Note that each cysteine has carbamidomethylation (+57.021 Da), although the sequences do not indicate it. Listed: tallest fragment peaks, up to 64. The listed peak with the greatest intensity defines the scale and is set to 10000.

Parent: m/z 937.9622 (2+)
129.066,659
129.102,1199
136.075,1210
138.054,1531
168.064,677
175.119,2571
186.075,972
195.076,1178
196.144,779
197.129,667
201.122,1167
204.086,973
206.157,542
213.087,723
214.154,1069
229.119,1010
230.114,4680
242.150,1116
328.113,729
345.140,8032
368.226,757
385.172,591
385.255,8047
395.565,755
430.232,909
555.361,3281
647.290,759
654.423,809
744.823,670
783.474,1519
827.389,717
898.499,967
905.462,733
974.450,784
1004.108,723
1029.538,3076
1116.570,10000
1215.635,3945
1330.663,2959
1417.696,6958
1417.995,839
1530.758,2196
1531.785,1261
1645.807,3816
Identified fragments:
* 175.119 = y1 +R
* 385.255 = y3 +PL
* 555.361 = y5 +GI
* 654.423 = y6 +V
* 783.474 = y7 +E
* 898.499 = y8 +D
* 1029.538 = y9 +M
* 1116.570 = y10 +S
* 1215.635 = y11 +V
* 1330.663 = y12 +D
* 1417.696 = y13 +S
* 1645.807 = y15 +DL
* 230.114 = b2 +TQ
* 345.140 = b3 +D
* 368.226 = y3-NH3
* 213.087 = b2-NH3
* 328.113 = b3-NH3
* 201.122 = int(LS)
* 229.119 = int(DL)
Putative IDs:
1. TQDLSDVSMDEVGIPLR: confident
Modifications: none
Formula: C78H131N21O30S
Precursor error: +0.4 ppm
Share of listed intensity explained: 73%
Source protein: Sorbin and SH3 domain-containing protein 1 (SORBS1, Q9BX66)
Protein positions: 370-386
Species: Homo sapiens
Order taken from the database: T1-Q2, G13-I14, P15-L16

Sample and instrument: Sample from Homo sapiens. Sample details: material: saphenous vein tissue; clinical group: normal saphenous vein; extract: 4 M guanidine hydrochloride extract. Ion dissociation was performed by HCD.